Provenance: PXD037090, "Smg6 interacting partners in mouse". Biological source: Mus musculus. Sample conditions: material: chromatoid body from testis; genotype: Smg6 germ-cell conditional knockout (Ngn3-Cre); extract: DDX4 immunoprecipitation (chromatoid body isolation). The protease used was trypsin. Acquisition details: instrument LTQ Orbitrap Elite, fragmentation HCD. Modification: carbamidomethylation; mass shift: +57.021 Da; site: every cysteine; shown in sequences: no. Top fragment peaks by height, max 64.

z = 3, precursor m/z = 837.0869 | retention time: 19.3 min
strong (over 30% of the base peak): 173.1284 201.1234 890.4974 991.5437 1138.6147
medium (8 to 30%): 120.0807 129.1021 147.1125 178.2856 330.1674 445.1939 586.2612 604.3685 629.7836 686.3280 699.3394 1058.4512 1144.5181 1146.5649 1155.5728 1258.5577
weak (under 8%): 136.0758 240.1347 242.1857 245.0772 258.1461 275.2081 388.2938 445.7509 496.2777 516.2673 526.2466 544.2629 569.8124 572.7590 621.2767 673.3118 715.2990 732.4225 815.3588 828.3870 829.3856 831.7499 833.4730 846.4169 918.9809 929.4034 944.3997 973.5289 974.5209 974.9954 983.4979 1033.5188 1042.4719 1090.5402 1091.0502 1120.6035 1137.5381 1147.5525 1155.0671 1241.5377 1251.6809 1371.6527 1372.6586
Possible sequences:
  SLEDVEKNNDNLFTGTQSELKK | 99%
Calculated mass: 2508.2344 Da
Share of listed intensity explained: 84%
Backbone bonds with an ion: 16 of 21
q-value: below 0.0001
Species: Mus musculus
Order not fixed by the main ion series: S1-L2, K7-D10, S18-E19
Identified fragments:
m/z 147.1125: y1
m/z 275.2081: y2
m/z 388.2938: y3
m/z 604.3685: y5
m/z 732.4225: y6
m/z 833.4730: y7
m/z 890.4974: y8
m/z 445.7509: y8(2+)
m/z 991.5437: y9
m/z 496.2777: y9(2+)
m/z 1138.6147: y10
m/z 569.8124: y10(2+)
m/z 1251.6809: y11
m/z 918.9809: y16(2+)
m/z 983.4979: y17(2+)
m/z 1090.5402: y19(2+)
m/z 1155.0671: y20(2+)
m/z 201.1234: b2
m/z 330.1674: b3
m/z 445.1939: b4
m/z 544.2629: b5
m/z 673.3118: b6
m/z 1144.5181: b10
m/z 572.7590: b10(2+)
m/z 1258.5577: b11
m/z 629.7836: b11(2+)
m/z 1371.6527: b12
m/z 686.3280: b12(2+)
m/z 129.1021: y1-18
m/z 973.5289: y9-18
m/z 974.5209: y9-17
m/z 1120.6035: y10-18
m/z 846.4169: y15-17(2+)
m/z 974.9954: y17-17(2+)
m/z 1146.5649: y20-17(2+)
m/z 526.2466: b5-18
m/z 1241.5377: b11-17
m/z 621.2767: b11-17(2+)
m/z 173.1284: a2
m/z 516.2673: a5
m/z 240.1347: internal EK-18
m/z 242.1857: internal LK
m/z 245.0772: internal ED
m/z 258.1461: internal EK
m/z 120.0807: imm(F)
m/z 1091.0502: y19(2+) 13C
m/z 1155.5728: y20(2+) 13C
m/z 1372.6586: b12 13C